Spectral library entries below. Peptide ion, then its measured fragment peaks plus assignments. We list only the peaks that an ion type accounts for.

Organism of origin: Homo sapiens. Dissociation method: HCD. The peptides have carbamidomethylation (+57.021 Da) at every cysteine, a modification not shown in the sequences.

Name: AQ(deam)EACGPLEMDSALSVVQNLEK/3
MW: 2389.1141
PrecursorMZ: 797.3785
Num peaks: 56
101.07 10 immonium Q
102.06 21 immonium E
104.05 27 immonium M
129.10 21 y1-H2O
130.09 13 y1-NH3
133.04 9 immonium C(cam)
147.11 25 y1
155.08 14 GP internal
159.08 7 SA internal
159.11 16 SV-CO internal
169.10 6 SV-H2O internal
173.09 26 a2
173.13 12 LS-CO internal
187.11 18 SV internal
200.14 7 VQ-CO internal
201.09 59 b2
201.12 15 LS internal
215.14 11 LE-CO internal
228.14 31 VQ internal
243.11 9 QN internal
243.13 7 LE internal
247.08 9 MD internal
258.15 18 y2-H2O
268.17 10 GPL internal
276.16 15 y2
312.12 6 b3-H2O
330.13 29 b3
340.19 11 PLE internal
342.18 7 VQN internal
357.18 9 NLE internal
373.17 6 a4
389.24 8 y3
397.21 9 GPLE internal
401.17 22 b4
428.20 6 CGPL internal
486.25 6 y4-NH3
503.28 27 y4
561.20 19 b5
586.26 7 PLEMD internal
613.33 9 y5-H2O
614.32 11 y5-NH3
618.22 9 b6
631.35 30 y5
730.41 79 y6
828.36 15 b8
829.49 36 y7
899.48 6 y8-NH3
916.51 100 y8
957.40 28 b9
1029.60 29 y9
1088.44 7 b10
1100.63 7 y10
1272.50 9 b12-H2O
1302.69 6 y12
1343.51 6 b13-H2O
1361.53 12 b13
Probability correct: 0.99

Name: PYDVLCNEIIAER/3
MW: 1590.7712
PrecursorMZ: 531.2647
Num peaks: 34
102.06 25 immonium E
133.04 25 immonium C(cam)
136.08 17 immonium Y
158.09 3 y1-NH3
173.09 3 AE-CO internal
175.12 37 y1
185.13 2 IA internal
201.09 4 AE internal
215.14 5 EI-CO internal
216.10 3 NE-CO internal
226.08 5 NE-H2O internal
233.13 19 a2
243.13 3 EI internal
244.09 10 NE internal
261.12 11 b2
274.12 3 LC internal
275.08 9 CN internal
287.14 4 y2-NH3
304.16 4 y2
357.17 2 NEI internal
358.17 4 y3-NH3
375.20 42 y3
376.15 44 b3
404.12 9 CNE internal
447.22 15 a4
471.26 3 y4-NH3
475.22 34 b4
488.28 100 y4
588.30 14 b5
601.37 46 y5
730.41 10 y6
748.33 4 b6
844.45 11 y7
991.42 9 b8
Probability correct: 0.99

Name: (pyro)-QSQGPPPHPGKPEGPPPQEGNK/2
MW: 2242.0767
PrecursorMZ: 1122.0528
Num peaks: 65
127.09 3 GP-CO internal
129.10 4 y1-H2O
155.08 2 GP internal
226.12 5 PQ internal
283.14 2 QGP internal
301.15 7 y3-NH3
309.12 3 b3-H2O
318.18 11 y3
327.13 7 b3
366.14 7 b4-H2O
384.15 39 b4
429.22 4 PPPH internal
447.22 13 y4
481.21 10 b5
486.25 2 PPHPG internal
578.26 10 b6
672.33 15 y6
751.37 3 y7-H2O
752.36 4 y7-NH3
769.38 25 y7
784.37 44 a8
794.36 2 b8-H2O
812.37 100 b8
848.42 4 y8-H2O
849.41 4 y8-NH3
866.44 28 y8
881.95 7 y17 2+
898.94 6 b18 2+
906.44 4 y9-NH3
909.42 3 b9
921.96 5 y18-NH3 2+
923.46 40 y9
930.47 25 y18 2+
950.47 3 y19-NH3 2+
954.95 3 b19-NH3 2+
958.98 13 y19 2+
963.46 17 b19 2+
966.44 4 b10
991.97 4 b20 2+
1014.50 5 y20-NH3 2+
1040.49 3 b21-NH3 2+
1048.99 16 b21 2+
1049.49 26 b21 2+ isotope
1094.54 37 b11
1113.04 25 parent-H2O 2+
1113.54 56 parent-NH3 2+
1131.54 3 y11-H2O
1132.54 5 y11-NH3
1149.55 39 y11
1277.65 4 y12
1292.64 2 a13
1320.63 26 b13
1334.67 6 y13
1377.66 24 b14
1413.71 6 y14-H2O
1414.70 11 y14-NH3
1431.72 84 y14
1474.71 11 b15
1568.79 2 y15
1571.76 6 b16
1572.75 7 b16 isotope
1665.84 8 y16
1762.89 7 y17
1796.87 5 b18
1925.91 3 b19
Probability correct: 0.99